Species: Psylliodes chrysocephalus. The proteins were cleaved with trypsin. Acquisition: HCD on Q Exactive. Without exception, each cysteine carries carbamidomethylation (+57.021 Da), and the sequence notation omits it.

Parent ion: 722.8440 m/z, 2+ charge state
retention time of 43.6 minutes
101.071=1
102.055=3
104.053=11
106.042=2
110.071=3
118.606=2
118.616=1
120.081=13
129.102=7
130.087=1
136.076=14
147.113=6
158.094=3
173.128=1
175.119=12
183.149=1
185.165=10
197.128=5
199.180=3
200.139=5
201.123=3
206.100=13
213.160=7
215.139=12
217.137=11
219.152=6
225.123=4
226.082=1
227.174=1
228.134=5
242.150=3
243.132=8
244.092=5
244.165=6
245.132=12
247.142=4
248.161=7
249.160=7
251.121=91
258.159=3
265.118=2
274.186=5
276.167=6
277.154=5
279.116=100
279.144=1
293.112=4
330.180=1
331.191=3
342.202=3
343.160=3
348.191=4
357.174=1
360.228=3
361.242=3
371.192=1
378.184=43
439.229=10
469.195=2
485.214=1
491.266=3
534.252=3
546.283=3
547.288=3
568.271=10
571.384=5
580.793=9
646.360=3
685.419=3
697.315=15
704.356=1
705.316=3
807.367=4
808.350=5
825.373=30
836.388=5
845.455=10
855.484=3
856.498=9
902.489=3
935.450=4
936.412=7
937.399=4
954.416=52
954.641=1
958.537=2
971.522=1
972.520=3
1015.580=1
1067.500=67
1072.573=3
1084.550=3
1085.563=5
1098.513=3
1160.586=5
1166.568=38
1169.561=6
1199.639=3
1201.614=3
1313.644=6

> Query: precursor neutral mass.
That works out to 1443.673 Da: (m/z − 1.00728) × 2.

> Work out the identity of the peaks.
Q immonium: 101.071
E immonium: 102.055
M immonium: 104.053
F immonium: 120.081
Y immonium: 136.076
y1-NH3: 158.094
y1: 175.119
internal VL-CO: 185.165
internal VL: 213.160
internal LE-CO: 215.139
internal LE-H2O: 225.123
internal LE: 243.132
internal FV: 247.142
a2: 251.121
y2-H2O: 258.159
internal YT: 265.118
y2: 276.167
b2: 279.116
internal EY: 293.112
internal VLE: 342.202
internal FVL: 360.228
internal LEQ: 371.192
b3: 378.184
y3: 439.229
y7-NH3(2+): 469.195
b4: 491.266
y8(2+): 534.252
y4: 568.271
y5: 697.315
y6-H2O: 807.367
y6-NH3: 808.350
y6: 825.373
y7-H2O: 936.412
y7: 954.416
y8: 1067.500
y9: 1166.568
y10: 1313.644

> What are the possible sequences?
MFVLEQEEYTR
Estimated probability: 0.99
Close rivals: none close

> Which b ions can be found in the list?
b2, b3 and b4.

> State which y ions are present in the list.
y1, y2, y3, y4, y5, y6, y7, y8, y9 and y10.

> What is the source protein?
Myosin heavy chain, muscle (PSYICH_LOCUS1747, A0A9P0CEG7), residues 492 to 502.